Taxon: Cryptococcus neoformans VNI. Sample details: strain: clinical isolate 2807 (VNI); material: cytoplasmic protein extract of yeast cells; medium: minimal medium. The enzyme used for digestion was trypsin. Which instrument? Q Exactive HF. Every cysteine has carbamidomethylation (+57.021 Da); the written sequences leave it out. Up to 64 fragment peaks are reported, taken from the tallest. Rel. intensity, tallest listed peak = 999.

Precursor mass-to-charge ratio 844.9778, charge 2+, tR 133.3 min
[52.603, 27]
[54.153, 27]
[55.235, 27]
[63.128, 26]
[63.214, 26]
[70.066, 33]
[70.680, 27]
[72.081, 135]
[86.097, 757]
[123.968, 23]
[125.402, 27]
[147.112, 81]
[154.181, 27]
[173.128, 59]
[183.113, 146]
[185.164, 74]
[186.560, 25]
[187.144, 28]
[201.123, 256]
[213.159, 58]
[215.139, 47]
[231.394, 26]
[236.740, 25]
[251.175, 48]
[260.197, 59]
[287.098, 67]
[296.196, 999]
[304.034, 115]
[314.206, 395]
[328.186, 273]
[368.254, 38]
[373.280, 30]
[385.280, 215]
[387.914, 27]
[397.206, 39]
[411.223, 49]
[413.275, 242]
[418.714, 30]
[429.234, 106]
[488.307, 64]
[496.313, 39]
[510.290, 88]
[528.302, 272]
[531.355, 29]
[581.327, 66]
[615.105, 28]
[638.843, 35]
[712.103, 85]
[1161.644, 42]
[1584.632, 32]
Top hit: VTIVDPVSNYIDLLK
P(correct): 99%
Precursor error: +0.8 ppm
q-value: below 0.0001
From protein: phosphoglucomutase (alpha-D-glucose-1,6-bisphosphate-dependent) (CNAG_06313, J9W313)
Position in protein: 178-192
Species: Cryptococcus neoformans
Measured neutral mass: 1687.941 Da
Labelled peaks: 147.112 -> y1, 260.197 -> y2, 373.280 -> y3, 488.307 -> y4, 1161.644 -> y10, 581.327 -> y10^2+, 638.843 -> y11^2+, 201.123 -> b2, 314.206 -> b3, 413.275 -> b4, 528.302 -> b5, 183.113 -> b2-H2O, 296.196 -> b3-H2O, 510.290 -> b5-H2O, 173.128 -> a2, 385.280 -> a4, 185.164 -> internal IV-CO, 187.144 -> internal TI-CO, 213.159 -> internal IV, 215.139 -> internal TI, 328.186 -> internal IVD, 411.223 -> internal VDPV, 429.234 -> internal TIVD, 70.066 -> P immonium, 72.081 -> V immonium, 86.097 -> L/I immonium